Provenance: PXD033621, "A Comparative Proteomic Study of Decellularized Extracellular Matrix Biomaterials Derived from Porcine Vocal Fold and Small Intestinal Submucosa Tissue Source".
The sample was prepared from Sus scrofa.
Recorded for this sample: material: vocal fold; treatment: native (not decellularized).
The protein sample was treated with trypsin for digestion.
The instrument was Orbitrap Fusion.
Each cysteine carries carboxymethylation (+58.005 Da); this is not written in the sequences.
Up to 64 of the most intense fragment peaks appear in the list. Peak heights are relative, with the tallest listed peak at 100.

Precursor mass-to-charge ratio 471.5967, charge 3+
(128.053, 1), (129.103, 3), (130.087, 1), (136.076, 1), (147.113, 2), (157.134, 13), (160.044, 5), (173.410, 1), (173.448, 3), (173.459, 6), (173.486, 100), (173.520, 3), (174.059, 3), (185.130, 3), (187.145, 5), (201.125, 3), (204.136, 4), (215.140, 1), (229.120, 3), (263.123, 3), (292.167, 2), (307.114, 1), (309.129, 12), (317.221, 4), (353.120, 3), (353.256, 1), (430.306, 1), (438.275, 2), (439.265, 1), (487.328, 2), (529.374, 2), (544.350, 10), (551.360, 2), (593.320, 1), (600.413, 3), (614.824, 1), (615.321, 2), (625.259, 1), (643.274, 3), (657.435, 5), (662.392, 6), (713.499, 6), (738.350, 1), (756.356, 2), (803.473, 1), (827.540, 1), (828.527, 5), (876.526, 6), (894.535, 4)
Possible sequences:
1) AGGN(deam)TPSGLLGGLLGK 80%
Peak labels:
(128.053, 1) "n/a", (129.103, 3) "y1-H2O", (130.087, 1) "y1-NH3", (136.076, 1) "n/a", (147.113, 2) "y1", (157.134, 13) "n/a", (160.044, 5) "n/a", (173.410, 1) "n/a", (173.448, 3) "n/a", (173.459, 6) "n/a", (173.486, 100) "n/a", (173.520, 3) "n/a", (174.059, 3) "n/a", (185.130, 3) "n/a", (187.145, 5) "n/a", (201.125, 3) "n/a", (204.136, 4) "y2", (215.140, 1) "n/a", (229.120, 3) "n/a", (263.123, 3) "n/a", (292.167, 2) "n/a", (307.114, 1) "n/a", (309.129, 12) "n/a", (317.221, 4) "y3", (353.120, 3) "n/a", (353.256, 1) "n/a", (430.306, 1) "y4", (438.275, 2) "n/a", (439.265, 1) "n/a", (487.328, 2) "y5", (529.374, 2) "n/a", (544.350, 10) "y6", (551.360, 2) "n/a", (593.320, 1) "n/a", (600.413, 3) "n/a", (614.824, 1) "n/a", (615.321, 2) "n/a", (625.259, 1) "b8-H2O", (643.274, 3) "b8", (657.435, 5) "y7", (662.392, 6) "n/a", (713.499, 6) "n/a", (738.350, 1) "b9-H2O", (756.356, 2) "b9", (803.473, 1) "n/a", (827.540, 1) "y9", (828.527, 5) "n/a", (876.526, 6) "n/a", (894.535, 4) "n/a"